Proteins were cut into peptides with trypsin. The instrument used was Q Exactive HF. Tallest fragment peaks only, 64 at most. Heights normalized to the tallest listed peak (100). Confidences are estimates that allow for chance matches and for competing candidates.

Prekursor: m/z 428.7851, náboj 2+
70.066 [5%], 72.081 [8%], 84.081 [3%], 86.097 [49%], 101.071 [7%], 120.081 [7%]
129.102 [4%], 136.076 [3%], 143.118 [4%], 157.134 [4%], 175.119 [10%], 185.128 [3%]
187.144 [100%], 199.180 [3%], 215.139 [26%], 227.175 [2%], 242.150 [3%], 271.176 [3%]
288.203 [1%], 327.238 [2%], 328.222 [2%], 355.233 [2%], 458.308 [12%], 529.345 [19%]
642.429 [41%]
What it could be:
* TLLQLLR (prob. 25%)
* TIIQLLR (prob. 25%)
* TLLQILR (prob. 25%)
These differ only by I and L, which have the same mass.
Neutral mass: 855.556 Da
Annotated peaks (best match):
187.144	a(2)
86.097	imm. L/I
642.429	y(5)
215.139	b(2)
529.345	y(4)
175.119	y(1)
101.071	imm. Q
271.176	y(2)-NH3
199.180	internal LL-CO
242.150	internal LQ
328.222	b(3)
355.233	internal LLQ
227.175	internal LL
288.203	y(2)